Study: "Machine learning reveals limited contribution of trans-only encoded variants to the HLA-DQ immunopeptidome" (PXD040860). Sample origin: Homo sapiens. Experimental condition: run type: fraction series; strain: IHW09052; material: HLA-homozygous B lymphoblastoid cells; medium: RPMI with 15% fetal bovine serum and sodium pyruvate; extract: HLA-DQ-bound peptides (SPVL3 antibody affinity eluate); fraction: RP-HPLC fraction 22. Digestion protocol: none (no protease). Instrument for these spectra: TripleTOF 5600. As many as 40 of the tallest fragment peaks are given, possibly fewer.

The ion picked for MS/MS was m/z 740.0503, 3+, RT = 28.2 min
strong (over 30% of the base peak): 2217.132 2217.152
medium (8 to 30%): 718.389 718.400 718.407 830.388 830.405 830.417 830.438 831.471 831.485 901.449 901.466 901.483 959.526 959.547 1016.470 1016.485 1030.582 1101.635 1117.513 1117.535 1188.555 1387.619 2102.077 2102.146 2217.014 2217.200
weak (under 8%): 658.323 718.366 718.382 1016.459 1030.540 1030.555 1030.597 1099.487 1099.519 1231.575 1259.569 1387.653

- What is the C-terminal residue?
  Tryptophan, i.e. W.

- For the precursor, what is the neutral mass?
  With 1.00728 as the proton mass, (m/z − 1.00728) × 3 = 2217.129 Da.

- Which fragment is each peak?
  658.323 b5 | 718.400 y5 | 830.417 b7 | 831.485 y6 | 901.449 b8 | 959.547 y7 | 1016.485 b9 | 1030.582 y8 | 1099.519 b10-H2O | 1101.635 y9 | 1117.535 b10 | 1188.555 b11 | 1387.653 b13

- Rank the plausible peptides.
  DLRSWTAADTAAQITQRKW (confidence 99%)

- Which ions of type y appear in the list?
  y5, y6, y7, y8 and y9.

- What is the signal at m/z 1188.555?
  It is b11 at m/z 1188.555: the first 11 residues (DLRSWTAADTA), charge 1+.

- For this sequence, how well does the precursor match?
  The calculated m/z equals 740.0503; accordingly, the error equals 0.0 ppm.

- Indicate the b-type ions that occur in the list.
  b5, b7, b8, b9, b10, b11 and b13.